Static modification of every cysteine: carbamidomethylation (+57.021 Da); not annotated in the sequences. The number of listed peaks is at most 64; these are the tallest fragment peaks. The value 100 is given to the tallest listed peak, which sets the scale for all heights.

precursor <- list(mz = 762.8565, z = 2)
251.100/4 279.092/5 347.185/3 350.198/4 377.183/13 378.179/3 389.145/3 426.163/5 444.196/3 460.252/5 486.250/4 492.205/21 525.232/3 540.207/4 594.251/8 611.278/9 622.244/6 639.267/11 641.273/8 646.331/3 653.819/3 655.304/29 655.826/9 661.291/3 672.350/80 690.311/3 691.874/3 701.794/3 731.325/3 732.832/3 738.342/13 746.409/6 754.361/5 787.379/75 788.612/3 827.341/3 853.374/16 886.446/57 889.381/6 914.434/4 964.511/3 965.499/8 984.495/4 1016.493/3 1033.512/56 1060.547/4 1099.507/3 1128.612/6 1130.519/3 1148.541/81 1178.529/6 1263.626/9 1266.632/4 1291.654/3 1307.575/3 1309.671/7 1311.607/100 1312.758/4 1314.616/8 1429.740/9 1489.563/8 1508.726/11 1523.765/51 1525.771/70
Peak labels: 347.185 = y3 | 672.350 = y6 | 787.379 = y7 | 886.446 = y8 | 1033.512 = y9 | 1148.541 = y10 | 1311.607 = y11 | 377.183 = b3 | 492.205 = b4 | 639.267 = b5 | 738.342 = b6 | 853.374 = b7 | 1178.529 = b10 | 1307.575 = b11 | 1016.493 = y9-NH3 | 1130.519 = y10-H2O | 622.244 = b5-NH3 | 611.278 = a5 | 426.163 = int(YDF) | 525.232 = int(VYDF)
Possible identities: {"NVYDFVDPDIEAK": "99%"}
Molecular formula: C69H101N15O24
Mass error: -10.4 ppm
Explained intensity: 62%
Bond coverage: 8 of 12
Protein's organism: Periconia digitata
Measured neutral mass: 1523.698 Da

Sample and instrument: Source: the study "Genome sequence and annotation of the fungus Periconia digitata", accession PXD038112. Source organism: Periconia digitata. Recorded for this sample: strain: Y3 (CNCM I-4278); material: mycelium. The proteins were cleaved with trypsin. What were the spectra measured on? timsTOF Pro.